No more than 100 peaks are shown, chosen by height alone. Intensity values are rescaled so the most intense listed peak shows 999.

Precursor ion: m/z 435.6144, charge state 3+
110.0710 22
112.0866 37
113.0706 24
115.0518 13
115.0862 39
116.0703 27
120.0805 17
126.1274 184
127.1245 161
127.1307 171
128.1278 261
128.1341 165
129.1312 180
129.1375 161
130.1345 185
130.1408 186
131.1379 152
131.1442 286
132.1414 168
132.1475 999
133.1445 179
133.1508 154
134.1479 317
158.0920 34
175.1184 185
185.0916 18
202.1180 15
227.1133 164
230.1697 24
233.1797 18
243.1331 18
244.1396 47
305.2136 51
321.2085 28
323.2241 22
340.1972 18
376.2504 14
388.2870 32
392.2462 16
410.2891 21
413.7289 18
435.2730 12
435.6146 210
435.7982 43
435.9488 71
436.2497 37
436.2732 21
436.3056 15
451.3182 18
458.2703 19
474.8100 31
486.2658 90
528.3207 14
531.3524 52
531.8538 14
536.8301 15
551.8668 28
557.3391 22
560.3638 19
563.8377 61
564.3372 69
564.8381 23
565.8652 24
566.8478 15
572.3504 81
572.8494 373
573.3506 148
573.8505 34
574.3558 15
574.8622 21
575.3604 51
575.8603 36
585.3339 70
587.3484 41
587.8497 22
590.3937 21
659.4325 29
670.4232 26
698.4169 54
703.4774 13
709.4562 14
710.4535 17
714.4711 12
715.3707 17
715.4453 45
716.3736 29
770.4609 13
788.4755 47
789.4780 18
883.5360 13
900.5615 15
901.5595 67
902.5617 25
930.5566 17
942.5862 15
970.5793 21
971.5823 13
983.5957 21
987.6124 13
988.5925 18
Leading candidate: SRIEVLK[+304.2071]R
Confidence: near certain, 99%
Modifications: a TMTpro tag on K7
Elemental formula: C51[13C]7H106N16[15N]2O15
Precursor mass error: -3.6 ppm
Protein: Fibrinogen alpha chain (FGA, P02671)
Location: 136-143
Taxon: Homo sapiens
Measured neutral mass: 1303.821 Da
Ion assignments: y(1) (175.1184), y(4)++ (410.2891), y(5)++ (474.8100), y(6)++ (531.3524), b(2) (244.1396), b(4) (486.2658), b(5) (585.3339), b(6) (698.4169), b(7)++ (565.8652), y(1)-NH3 (158.0920), y(2)-NH3 (590.3937), y(3)-NH3 (703.4774), b(2)-NH3 (227.1133), b(3)-NH3 (340.1972), a(4) (458.2703), a(5) (557.3391), a(6) (670.4232), p+++ (435.6146), immonium R-NH3 (112.0866), intact tag (305.2136), reporter ion (126.1274), reporter ion (127.1245), reporter ion (127.1307), reporter ion (128.1278), reporter ion (128.1341), reporter ion (129.1312), reporter ion (129.1375), reporter ion (130.1345), reporter ion (130.1408), reporter ion (131.1379), reporter ion (131.1442), reporter ion (132.1414), reporter ion (132.1475), reporter ion (133.1445), reporter ion (133.1508), reporter ion (134.1479), p+++ isotope (435.9488), y(6)++ isotope (531.8538)

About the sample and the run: Source organism: Homo sapiens. Peptides were produced with trypsin as the protease. The spectra come from Orbitrap Exploris 480, and fragmentation was by HCD.